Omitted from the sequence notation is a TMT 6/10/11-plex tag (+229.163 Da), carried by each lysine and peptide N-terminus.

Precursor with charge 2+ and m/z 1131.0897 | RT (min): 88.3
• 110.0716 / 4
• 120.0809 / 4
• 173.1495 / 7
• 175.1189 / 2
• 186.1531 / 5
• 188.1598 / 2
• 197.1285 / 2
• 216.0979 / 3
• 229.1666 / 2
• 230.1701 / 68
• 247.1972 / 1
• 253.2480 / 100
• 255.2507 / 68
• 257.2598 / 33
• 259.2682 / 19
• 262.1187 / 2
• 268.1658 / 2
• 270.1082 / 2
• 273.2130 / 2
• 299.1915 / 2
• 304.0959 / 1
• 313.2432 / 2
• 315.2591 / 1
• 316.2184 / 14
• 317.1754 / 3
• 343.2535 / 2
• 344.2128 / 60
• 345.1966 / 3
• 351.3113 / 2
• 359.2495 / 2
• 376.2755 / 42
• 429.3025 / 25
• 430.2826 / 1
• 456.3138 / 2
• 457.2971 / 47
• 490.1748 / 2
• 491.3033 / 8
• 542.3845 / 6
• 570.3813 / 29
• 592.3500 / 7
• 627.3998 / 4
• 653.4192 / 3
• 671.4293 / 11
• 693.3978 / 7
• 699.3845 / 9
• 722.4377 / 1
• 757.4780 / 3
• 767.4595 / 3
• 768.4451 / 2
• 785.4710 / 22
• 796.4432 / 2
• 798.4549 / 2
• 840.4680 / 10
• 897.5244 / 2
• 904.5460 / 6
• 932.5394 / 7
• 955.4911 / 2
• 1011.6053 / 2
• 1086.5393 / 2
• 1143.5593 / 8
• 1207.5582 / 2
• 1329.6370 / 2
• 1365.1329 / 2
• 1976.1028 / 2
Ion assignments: 120.0809 = Imm-F, 216.0979 = internal-TN, 230.1701 = whole tag, 262.1187 = internal-NF, 304.0959 = internal-GMD, 316.2184 = a1, 344.2128 = b1, 359.2495 = y1-NH3, 376.2755 = y1, 429.3025 = a2, 457.2971 = b2, 490.1748 = internal-WGMD, 491.3033 = y2, 542.3845 = a3, 570.3813 = b3, 592.3500 = y3, 653.4192 = b4-H2O, 671.4293 = b4, 693.3978 = y4, 757.4780 = a5, 767.4595 = b5-H2O, 768.4451 = b5-NH3, 785.4710 = b5, 840.4680 = y5, 904.5460 = a6, 932.5394 = b6, 955.4911 = y6, 1086.5393 = y7, 1143.5593 = y8, 1329.6370 = y9
Best candidate: NLLTNFWGMDFTTDK
P(correct): 99%
Theoretical neutral mass: 2260.1604 Da; Backbone bonds with an ion: 14 of 14; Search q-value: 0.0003; Protein: Small ribosomal subunit protein eS1 (KIW84_046421, A0A9D5AY71); Organism: Pisum sativum; Precursor neutral mass: 2260.165 Da; Residues the ladder does not order: none

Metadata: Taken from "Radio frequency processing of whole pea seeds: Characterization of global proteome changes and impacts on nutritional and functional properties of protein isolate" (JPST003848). Source species: Lathyrus oleraceus subsp. oleraceus. Conditions of this sample: material: seed protein isolate. The sample was digested using trypsin. Measurements were performed with Q Exactive as the instrument.